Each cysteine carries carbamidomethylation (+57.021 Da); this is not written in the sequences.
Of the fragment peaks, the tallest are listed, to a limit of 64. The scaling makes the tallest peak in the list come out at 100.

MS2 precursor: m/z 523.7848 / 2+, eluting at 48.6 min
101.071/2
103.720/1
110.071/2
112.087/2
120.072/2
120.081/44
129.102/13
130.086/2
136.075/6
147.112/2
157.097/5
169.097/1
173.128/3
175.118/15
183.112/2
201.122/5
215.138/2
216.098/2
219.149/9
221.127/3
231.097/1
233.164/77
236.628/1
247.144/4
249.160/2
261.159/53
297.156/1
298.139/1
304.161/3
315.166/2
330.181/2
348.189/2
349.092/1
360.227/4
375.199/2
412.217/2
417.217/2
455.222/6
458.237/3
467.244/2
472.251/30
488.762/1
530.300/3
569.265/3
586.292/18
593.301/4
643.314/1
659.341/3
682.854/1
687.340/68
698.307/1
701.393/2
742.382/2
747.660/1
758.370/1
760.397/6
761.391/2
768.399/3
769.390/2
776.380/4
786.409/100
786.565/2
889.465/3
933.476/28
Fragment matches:
m/z 175.118: y1
m/z 304.161: y2
m/z 375.199: y3
m/z 472.251: y4
m/z 236.628: y4^2
m/z 586.292: y5
m/z 687.340: y6
m/z 786.409: y7
m/z 933.476: y8
m/z 467.244: y8^2
m/z 261.159: b2
m/z 360.227: b3
m/z 455.222: y4-NH3
m/z 569.265: y5-NH3
m/z 768.399: y7-H2O
m/z 458.237: y8-H2O^2
m/z 233.164: a2
m/z 169.097: int. PA
m/z 173.128: int. VT-CO
m/z 183.112: int. VT-H2O
m/z 201.122: int. VT
m/z 216.098: int. TN
m/z 219.149: int. FV-CO
m/z 247.144: int. FV
m/z 297.156: int. VTN-H2O
m/z 298.139: int. PAE
m/z 315.166: int. VTN
m/z 330.181: int. FVT-H2O
m/z 348.189: int. FVT
m/z 412.217: int. VTNP
m/z 112.087: imm(R-NH3)
m/z 120.081: imm(F)
Proposed sequence: IFVTNPAER
Estimated confidence: secure
Elemental formula: C47H75N13O14
Calculated monoisotopic mass: 1045.5556 Da
Mass error: -0.6 ppm
Bond coverage: 8 of 8
From protein: non-specific serine/threonine protein kinase (Mp_4g11110, A0AAF6B8P6)
Position in protein: 250-258
Organism: Marchantia polymorpha
Observed mass: 1045.555 Da

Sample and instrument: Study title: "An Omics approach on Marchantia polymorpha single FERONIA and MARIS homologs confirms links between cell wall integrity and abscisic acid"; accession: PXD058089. The sample was taken from Marchantia polymorpha. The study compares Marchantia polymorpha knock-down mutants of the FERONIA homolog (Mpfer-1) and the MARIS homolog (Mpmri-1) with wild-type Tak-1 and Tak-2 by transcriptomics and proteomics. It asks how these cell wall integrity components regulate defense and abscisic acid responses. Sample conditions: run type: fraction series; material: thallus with rhizoids; pooled conditions: Tak-1, Tak-2, Mpfer-1, Mpmri-1; extract: strong cation exchange fractionation; fraction: SCX fraction 8. The digestion used trypsin. Spectra were acquired by HCD fragmentation; the instrument was Q Exactive Plus.